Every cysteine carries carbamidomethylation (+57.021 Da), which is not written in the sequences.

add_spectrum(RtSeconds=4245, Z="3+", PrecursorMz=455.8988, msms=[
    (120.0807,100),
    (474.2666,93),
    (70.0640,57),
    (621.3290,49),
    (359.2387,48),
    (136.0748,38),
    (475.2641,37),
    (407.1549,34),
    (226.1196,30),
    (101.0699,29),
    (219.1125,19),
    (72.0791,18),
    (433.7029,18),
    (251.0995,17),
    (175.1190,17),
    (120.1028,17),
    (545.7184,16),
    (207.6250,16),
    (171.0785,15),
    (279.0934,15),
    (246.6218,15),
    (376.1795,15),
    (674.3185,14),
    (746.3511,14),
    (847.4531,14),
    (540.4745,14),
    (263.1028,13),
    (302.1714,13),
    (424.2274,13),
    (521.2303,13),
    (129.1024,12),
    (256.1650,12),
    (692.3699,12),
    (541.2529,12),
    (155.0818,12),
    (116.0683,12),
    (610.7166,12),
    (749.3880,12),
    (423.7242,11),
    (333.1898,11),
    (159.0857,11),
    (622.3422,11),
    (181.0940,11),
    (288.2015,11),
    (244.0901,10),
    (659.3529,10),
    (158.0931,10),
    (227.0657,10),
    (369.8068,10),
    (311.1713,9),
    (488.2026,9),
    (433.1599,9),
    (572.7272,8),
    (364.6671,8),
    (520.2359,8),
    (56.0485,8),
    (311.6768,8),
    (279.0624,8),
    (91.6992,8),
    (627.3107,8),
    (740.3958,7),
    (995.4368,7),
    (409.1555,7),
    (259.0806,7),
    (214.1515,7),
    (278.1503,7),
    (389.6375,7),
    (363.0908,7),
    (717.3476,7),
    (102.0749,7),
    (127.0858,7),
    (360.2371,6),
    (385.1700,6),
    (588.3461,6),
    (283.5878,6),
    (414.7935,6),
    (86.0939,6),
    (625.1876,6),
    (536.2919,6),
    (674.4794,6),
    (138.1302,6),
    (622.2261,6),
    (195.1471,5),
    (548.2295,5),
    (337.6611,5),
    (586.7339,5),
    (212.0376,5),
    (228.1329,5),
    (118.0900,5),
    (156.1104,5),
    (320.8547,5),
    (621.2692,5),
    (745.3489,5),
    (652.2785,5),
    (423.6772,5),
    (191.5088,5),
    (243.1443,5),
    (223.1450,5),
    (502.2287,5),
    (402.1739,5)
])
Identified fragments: Imm-P 70.0640 | Imm-L/I 86.0939 | Imm-Q 101.0699 | Imm-Q+i 102.0749 | Imm-F 120.0807 | internal PG-CO 127.0858 | Imm-Y 136.0748 | internal PG 155.0818 | y1-NH3 158.0931 | y1 175.1190 | internal AF 219.1125 | internal PGA 226.1196 | internal DQ 244.0901 | a2 251.0995 | internal FD 263.1028 | b2 279.0934 | y2 288.2015 | y5-H2O^2 302.1714 | y5^2 311.1713 | y3 359.2387 | b3 407.1549 | y8^2 423.7242 | y4 474.2666 | b4-H2O 502.2287 | b4 520.2359 | y5 621.3290 | b6 674.3185 | y6 692.3699 | b7 745.3489 | y7 749.3880
Candidates: {"YDQIPGAFDALR": "99%"}
PTMs: none; Chemical formula: C62H92N16O19; Theoretical neutral mass: 1364.6725 Da; Mass error: +1.5 ppm; Share of listed intensity explained: 53%; Bonds covered: 10 of 11; Neutral mass: 1364.675 Da

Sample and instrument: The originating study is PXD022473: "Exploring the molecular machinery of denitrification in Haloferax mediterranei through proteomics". Sample origin: Haloferax mediterranei ATCC 33500. Conditions of this sample: strain: R-4 (ATCC 33500); material: membrane fraction (detergent micelles); genotype: wild type; treatment: anaerobic with 50 mM nitrate (denitrifying); time: 6 days anaerobic incubation; medium: 20% salt water with 0.5% yeast extract; extract: Triton X-100 solubilised membrane proteins; method: reversed-phase peptide LC, positive ESI QTOF, Auto MS/MS. Digestion: trypsin. Frag. method: CID.